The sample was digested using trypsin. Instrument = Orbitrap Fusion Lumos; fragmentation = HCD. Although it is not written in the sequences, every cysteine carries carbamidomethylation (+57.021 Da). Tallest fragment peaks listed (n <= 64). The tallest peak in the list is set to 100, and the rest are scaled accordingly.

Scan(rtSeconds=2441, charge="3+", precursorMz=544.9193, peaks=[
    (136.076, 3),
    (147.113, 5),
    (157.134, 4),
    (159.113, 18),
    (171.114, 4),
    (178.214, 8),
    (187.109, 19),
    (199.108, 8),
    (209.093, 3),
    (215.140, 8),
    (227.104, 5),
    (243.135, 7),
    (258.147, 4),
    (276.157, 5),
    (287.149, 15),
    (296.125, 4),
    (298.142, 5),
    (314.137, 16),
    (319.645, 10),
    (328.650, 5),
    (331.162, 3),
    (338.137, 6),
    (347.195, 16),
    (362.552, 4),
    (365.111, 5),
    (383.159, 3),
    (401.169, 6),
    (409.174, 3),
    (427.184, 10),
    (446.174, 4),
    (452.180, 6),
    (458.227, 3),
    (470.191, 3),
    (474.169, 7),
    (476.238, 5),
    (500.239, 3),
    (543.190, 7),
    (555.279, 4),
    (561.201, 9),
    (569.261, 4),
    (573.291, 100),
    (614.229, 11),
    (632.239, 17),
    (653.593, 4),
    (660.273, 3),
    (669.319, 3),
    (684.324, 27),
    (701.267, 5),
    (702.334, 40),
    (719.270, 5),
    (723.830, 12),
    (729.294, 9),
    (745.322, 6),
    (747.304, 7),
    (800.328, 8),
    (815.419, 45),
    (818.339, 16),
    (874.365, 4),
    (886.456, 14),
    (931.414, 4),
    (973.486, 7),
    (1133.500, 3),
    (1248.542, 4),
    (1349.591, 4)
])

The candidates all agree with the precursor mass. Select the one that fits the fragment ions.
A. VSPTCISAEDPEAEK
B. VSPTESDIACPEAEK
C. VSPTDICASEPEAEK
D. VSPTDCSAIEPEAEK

Answer: D
The b and y ions that match come to 10 for A, 10 for B, 14 for C and 19 for D.

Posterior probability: 0.99
Peak identities: y1+ at 147.113, a2+ at 159.113, internal-PT-CO at 171.114, b2+ at 187.109, internal-PT at 199.108, internal-EP-H2O at 209.093, internal-IE-CO at 215.140, internal-EP at 227.104, internal-IE at 243.135, y2-H2O+ at 258.147, y2+ at 276.157, y5++ at 287.149, internal-PTD-H2O at 296.125, internal-PEA at 298.142, internal-PTD at 314.137, y3+ at 347.195, internal-SPTD at 401.169, internal-EPEA at 427.184, y4-H2O+ at 458.227, internal-PTDC at 474.169, y4+ at 476.238, b5+ at 500.239, y5-H2O+ at 555.279, internal-PTDCS at 561.201, y5+ at 573.291, internal-PTDCSA at 632.239, b6+ at 660.273, y6-H2O+ at 684.324, y6+ at 702.334, y13++ at 723.830, b7-H2O+ at 729.294, b7+ at 747.304, b8-H2O+ at 800.328, y7+ at 815.419, b8+ at 818.339, y8+ at 886.456, b9+ at 931.414, y9+ at 973.486, y11+ at 1248.542, y12+ at 1349.591